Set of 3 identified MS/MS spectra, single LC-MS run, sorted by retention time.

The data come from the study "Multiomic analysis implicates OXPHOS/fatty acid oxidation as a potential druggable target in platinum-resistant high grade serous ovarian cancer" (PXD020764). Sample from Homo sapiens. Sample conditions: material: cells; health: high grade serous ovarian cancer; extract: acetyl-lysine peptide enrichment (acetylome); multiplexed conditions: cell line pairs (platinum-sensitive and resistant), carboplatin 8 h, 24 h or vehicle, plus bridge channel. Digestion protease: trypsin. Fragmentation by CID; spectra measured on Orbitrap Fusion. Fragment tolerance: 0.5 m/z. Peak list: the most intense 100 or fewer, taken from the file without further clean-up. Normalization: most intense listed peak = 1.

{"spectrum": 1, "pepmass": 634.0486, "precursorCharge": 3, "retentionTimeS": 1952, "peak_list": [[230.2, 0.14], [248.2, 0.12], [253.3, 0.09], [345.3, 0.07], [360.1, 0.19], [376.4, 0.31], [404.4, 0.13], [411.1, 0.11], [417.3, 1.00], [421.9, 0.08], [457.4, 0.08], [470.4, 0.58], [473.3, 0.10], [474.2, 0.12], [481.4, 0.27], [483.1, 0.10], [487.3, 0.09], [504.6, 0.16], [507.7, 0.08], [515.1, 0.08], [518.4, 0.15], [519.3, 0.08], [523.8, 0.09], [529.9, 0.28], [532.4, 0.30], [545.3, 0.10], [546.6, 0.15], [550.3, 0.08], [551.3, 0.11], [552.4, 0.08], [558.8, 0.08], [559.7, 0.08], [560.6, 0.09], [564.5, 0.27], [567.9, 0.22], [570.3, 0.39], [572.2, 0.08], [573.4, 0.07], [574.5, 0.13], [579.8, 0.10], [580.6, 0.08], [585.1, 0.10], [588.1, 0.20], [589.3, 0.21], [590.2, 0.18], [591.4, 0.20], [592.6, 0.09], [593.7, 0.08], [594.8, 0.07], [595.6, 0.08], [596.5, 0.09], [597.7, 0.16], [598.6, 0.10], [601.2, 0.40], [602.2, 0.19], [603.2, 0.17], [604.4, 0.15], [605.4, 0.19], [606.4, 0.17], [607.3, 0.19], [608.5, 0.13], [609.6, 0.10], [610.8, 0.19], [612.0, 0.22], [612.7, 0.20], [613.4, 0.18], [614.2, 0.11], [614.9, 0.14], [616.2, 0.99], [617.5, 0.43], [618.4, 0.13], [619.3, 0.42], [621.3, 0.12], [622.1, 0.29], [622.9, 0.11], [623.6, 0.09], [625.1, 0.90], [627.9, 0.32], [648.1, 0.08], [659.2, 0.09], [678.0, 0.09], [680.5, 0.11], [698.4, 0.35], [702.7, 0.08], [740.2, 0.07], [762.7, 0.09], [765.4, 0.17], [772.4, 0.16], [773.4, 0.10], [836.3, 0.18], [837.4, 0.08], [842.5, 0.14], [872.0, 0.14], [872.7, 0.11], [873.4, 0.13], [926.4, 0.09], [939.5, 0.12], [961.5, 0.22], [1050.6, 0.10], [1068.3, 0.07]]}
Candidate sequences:
1. (+229.16)-K(+229.16)MDQPPQAK(+42.01)K(+229.16) 0.98
Annotation:
b3++ 417.3
y6++ 470.4
y3 617.5
y1 376.4
b5++ 529.9
b4++ 481.4
y2 546.6
y5 842.5
y3 M+1 618.4
y6 939.5
b8++ 678.0
a1 559.7
y5++ 421.9

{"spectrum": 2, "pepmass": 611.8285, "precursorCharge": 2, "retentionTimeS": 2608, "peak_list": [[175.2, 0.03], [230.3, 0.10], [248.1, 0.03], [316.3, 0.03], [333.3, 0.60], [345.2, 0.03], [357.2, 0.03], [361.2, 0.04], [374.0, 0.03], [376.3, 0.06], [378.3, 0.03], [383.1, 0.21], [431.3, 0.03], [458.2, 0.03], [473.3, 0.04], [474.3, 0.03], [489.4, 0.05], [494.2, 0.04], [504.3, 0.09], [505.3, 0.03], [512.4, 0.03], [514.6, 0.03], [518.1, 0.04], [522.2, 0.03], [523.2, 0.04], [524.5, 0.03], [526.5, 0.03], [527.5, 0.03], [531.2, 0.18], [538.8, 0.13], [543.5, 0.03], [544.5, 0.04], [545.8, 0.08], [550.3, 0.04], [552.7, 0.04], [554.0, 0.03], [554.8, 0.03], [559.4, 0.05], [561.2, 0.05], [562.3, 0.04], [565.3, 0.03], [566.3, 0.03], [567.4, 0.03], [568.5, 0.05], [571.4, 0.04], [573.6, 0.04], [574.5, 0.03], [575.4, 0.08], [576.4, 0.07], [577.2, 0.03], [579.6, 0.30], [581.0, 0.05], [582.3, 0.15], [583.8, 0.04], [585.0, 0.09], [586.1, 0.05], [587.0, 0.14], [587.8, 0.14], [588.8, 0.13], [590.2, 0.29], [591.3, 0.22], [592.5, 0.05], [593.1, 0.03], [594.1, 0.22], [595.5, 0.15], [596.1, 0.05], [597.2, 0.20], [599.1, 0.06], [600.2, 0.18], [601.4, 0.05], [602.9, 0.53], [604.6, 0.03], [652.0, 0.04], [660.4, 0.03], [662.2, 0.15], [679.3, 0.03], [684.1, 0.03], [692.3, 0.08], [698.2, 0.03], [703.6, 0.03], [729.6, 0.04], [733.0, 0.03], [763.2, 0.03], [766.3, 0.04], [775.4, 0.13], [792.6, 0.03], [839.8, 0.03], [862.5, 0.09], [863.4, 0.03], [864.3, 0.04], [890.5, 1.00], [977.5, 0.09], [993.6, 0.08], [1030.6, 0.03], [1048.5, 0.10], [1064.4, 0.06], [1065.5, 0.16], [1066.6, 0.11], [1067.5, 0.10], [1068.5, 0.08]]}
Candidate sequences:
1. (+229.16)-MK(+42.01)MIDSAR 0.99
Annotation:
b5 890.5
y3 or a1 333.3
precursor-H2O++ 602.9
b2 531.2
b3 662.2
b4 775.4
b7 1048.5
y7 862.5
b6 977.5
y6 692.3
y5 561.2
b1 361.2
y1 175.2
y7 M+1 863.4

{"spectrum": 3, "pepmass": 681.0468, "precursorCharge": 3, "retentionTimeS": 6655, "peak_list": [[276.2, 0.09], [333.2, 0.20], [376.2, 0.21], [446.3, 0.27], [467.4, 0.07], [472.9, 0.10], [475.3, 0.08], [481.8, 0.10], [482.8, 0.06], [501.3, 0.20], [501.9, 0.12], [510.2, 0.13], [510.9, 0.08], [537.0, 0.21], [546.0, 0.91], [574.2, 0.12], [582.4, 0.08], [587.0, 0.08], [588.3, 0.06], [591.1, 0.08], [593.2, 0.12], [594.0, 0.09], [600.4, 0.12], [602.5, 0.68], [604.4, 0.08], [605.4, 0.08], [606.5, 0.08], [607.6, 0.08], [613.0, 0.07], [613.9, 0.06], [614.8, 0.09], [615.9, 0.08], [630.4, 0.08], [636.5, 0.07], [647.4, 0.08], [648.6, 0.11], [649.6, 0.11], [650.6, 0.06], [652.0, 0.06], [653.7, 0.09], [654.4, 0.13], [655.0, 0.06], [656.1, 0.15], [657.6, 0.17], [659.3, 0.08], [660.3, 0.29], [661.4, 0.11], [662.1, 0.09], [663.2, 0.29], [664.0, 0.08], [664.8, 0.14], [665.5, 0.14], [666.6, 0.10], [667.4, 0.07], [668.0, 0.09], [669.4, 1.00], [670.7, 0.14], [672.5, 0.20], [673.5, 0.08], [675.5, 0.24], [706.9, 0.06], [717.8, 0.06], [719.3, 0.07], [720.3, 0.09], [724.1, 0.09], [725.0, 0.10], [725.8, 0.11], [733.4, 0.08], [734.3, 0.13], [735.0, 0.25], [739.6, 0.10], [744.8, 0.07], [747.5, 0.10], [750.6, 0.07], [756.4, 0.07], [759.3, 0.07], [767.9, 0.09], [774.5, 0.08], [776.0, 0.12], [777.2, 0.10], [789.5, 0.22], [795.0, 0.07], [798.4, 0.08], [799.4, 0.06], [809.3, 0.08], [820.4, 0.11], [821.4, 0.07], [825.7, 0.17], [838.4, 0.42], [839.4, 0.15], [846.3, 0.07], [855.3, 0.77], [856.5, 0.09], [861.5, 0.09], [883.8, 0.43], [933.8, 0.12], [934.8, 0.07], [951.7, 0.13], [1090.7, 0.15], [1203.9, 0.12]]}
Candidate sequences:
1. (+229.16)-ASVLFNTGALYTQIGTR 0.90
Annotation:
b9++ 546.0
b14++ 855.3
b10++ 602.5
b15++ 883.8
y7 838.4
y4 446.3
y3 333.2
y7 M+1 839.4
b9 1090.7
y8 951.7
y5 574.2
b10 1203.9
b4 600.4
b5 747.5
y2 276.2
b6 861.5
y11++ 591.1
b13++ 798.4
y8-H2O++ 467.4